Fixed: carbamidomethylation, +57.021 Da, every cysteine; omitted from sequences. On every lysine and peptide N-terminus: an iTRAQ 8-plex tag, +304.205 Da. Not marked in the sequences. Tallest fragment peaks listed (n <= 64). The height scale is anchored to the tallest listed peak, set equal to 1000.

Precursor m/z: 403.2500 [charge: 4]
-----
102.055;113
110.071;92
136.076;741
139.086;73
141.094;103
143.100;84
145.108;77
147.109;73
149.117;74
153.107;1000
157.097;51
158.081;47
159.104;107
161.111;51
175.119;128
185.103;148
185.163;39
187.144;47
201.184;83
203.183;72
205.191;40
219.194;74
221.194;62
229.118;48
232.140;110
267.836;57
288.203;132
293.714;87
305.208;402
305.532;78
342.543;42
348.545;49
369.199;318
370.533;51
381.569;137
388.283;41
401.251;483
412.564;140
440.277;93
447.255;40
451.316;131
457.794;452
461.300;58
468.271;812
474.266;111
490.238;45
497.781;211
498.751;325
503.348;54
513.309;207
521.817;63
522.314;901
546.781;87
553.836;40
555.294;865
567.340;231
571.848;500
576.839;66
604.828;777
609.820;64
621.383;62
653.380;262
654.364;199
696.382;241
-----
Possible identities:
- YVEIKHGR [likely]
- YVELKHGR [unlikely]
Observed mass: 1608.971 Da
Assigned peaks under the best match:
-----
102.055;113 [imm. E]
110.071;92 [imm. H]
136.076;741 [imm. Y]
139.086;73 [none]
141.094;103 [none]
143.100;84 [none]
145.108;77 [none]
147.109;73 [none]
149.117;74 [none]
153.107;1000 [none]
157.097;51 [none]
158.081;47 [none]
159.104;107 [none]
161.111;51 [none]
175.119;128 [y1]
185.103;148 [y3^2]
185.163;39 [none]
187.144;47 [none]
201.184;83 [none]
203.183;72 [none]
205.191;40 [none]
219.194;74 [none]
221.194;62 [none]
229.118;48 [internal VE]
232.140;110 [y2]
267.836;57 [y4^3]
288.203;132 [none]
293.714;87 [none]
305.208;402 [none]
305.532;78 [y5^3]
342.543;42 [none]
348.545;49 [y6^3]
369.199;318 [y3]
370.533;51 [none]
381.569;137 [y7^3]
388.283;41 [none]
401.251;483 [y4^2]
412.564;140 [none]
440.277;93 [a1]
447.255;40 [none]
451.316;131 [none]
457.794;452 [y5^2]
461.300;58 [none]
468.271;812 [b1]
474.266;111 [none]
490.238;45 [none]
497.781;211 [none]
498.751;325 [none]
503.348;54 [none]
513.309;207 [y6-H2O^2]
521.817;63 [none]
522.314;901 [y6^2]
546.781;87 [none]
553.836;40 [none]
555.294;865 [none]
567.340;231 [b2]
571.848;500 [y7^2]
576.839;66 [none]
604.828;777 [none]
609.820;64 [none]
621.383;62 [b5^2]
653.380;262 [none]
654.364;199 [none]
696.382;241 [b3]
-----

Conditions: The sample is from Phaeodactylum tricornutum. The diatom Phaeodactylum tricornutum was grown under varying iron levels over a diel cycle, or under short-term nitrogen changes with different nitrogen sources. The proteome and phosphoproteome were profiled with iTRAQ labelling to find phosphorylation changes tied to nutrient status. Conditions of this sample: material: cells. Protein digestion was performed with trypsin. Which instrument? LTQ Orbitrap Velos.